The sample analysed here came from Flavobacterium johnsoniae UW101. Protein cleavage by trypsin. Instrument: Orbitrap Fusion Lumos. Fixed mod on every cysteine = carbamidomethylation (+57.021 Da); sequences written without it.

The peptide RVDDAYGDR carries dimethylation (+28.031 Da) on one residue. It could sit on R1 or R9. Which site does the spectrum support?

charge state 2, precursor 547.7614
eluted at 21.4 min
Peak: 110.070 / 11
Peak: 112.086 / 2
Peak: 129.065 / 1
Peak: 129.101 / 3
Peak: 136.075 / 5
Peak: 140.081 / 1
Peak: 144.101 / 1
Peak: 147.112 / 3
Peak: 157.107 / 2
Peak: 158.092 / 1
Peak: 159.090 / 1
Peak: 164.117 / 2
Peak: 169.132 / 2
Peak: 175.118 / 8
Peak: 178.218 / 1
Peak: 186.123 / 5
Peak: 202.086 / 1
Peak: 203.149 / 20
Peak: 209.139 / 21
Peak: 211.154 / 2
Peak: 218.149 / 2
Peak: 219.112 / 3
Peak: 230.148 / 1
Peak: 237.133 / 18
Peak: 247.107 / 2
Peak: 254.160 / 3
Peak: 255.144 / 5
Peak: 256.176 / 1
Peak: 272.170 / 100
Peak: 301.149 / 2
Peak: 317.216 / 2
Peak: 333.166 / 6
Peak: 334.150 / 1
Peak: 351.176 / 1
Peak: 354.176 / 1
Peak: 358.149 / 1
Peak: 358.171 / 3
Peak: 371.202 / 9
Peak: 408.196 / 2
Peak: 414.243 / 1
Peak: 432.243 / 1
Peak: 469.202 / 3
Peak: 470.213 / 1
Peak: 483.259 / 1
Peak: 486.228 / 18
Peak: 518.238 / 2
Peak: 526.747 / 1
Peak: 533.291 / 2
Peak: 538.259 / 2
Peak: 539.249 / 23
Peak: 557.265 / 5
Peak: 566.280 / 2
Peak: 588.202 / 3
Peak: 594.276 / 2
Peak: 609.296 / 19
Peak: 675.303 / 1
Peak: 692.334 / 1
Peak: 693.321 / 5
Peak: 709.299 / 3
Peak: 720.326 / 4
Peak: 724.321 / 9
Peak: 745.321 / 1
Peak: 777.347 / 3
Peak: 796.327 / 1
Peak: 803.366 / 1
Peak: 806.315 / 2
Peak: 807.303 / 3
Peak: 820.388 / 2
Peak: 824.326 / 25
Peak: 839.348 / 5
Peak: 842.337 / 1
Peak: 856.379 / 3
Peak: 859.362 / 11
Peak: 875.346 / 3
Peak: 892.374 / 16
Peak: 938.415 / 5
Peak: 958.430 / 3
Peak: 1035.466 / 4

ion(s): y1 at 203.149, b4 at 486.228 and y5 at 609.296 | fits: R9 | does not fit: R1. Position of the modification: R9. Written out: RVDDAYGDR(+28.03).

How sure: probable
Fragment assignments:
imm R-NH3: 112.086
imm Y: 136.075
y1-NH3: 186.123
y1: 203.149
b2: 256.176
y2-NH3: 301.149
b3-NH3: 354.176
y3-NH3: 358.171
b3: 371.202
b4-NH3: 469.202
b4: 486.228
y4: 538.259
parent-NH3(2+): 539.249
b5: 557.265
y5: 609.296
a6: 692.334
b6: 720.326
y6: 724.321
b7: 777.347
y7: 839.348
b8-NH3: 875.346
b8: 892.374
y8: 938.415